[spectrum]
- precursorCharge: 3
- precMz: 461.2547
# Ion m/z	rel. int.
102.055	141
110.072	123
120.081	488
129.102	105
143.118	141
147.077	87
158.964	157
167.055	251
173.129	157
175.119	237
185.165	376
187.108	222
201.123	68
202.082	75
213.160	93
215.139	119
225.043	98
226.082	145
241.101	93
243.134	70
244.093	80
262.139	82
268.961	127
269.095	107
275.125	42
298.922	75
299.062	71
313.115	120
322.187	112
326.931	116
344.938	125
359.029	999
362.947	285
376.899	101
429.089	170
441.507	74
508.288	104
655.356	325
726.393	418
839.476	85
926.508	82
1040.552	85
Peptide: VLENSLAFK[Carboxymethyl]FR
How sure: more likely than not
Matched peaks: 102.055 is imm. E, 120.081 is imm. F, 175.119 is y1, 185.165 is a2, 213.160 is b2, 322.187 is y2, 508.288 is y3, 655.356 is y4, 726.393 is y5, 839.476 is y6, 926.508 is y7, 1040.552 is y8

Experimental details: Sample origin: Rattus norvegicus. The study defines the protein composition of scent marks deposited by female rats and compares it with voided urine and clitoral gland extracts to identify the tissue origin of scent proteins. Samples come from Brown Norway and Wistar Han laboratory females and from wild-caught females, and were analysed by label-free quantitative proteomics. Scent marks, urine or clitoral gland extracts diluted in 25 mM ammonium bicarbonate, in-solution trypsin digestion; nanoLC C18 (50 cm) 3-40% acetonitrile gradient, Q Exactive or Q Exactive HF, DDA top-10 HCD, label-free quantification. Experimental condition: method: nanoLC-MS/MS, data-dependent acquisition, label-free. Enzyme: trypsin.